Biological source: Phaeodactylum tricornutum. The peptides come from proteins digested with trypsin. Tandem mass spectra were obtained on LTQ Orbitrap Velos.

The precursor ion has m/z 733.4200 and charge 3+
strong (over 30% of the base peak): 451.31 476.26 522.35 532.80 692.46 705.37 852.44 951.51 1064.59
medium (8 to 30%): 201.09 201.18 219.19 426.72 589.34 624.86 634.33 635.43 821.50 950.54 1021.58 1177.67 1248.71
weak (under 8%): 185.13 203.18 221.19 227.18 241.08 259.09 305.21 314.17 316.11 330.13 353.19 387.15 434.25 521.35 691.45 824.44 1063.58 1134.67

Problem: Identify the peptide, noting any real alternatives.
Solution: (+304.21)-EAEAFVLLAEEGIAK(+304.21)
Probability correct: 99%
Runners-up: n/a

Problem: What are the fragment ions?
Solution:
m/z 185.13: int. LA
m/z 201.09: int. AE
m/z 227.18: int. LL
m/z 241.08: int. EE-18
m/z 259.09: int. EE
m/z 305.21: cleaved tag
m/z 314.17: int. LAE
m/z 316.11: int. EEG
m/z 330.13: int. AEE
m/z 387.15: int. AEEG
m/z 434.25: b1
m/z 451.31: y1
m/z 522.35: y2
m/z 634.33: b3
m/z 635.43: y3
m/z 692.46: y4
m/z 705.37: b4
m/z 821.50: y5
m/z 824.44: a5
m/z 852.44: b5
m/z 950.54: y6
m/z 951.51: b6
m/z 1021.58: y7
m/z 1064.59: b7
m/z 1134.67: y8
m/z 1177.67: b8
m/z 1248.71: b9

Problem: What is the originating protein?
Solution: Alanine--tRNA ligase (PTTT1_LOCUS14719, A0A8J9T9Q1), residues 560 to 574.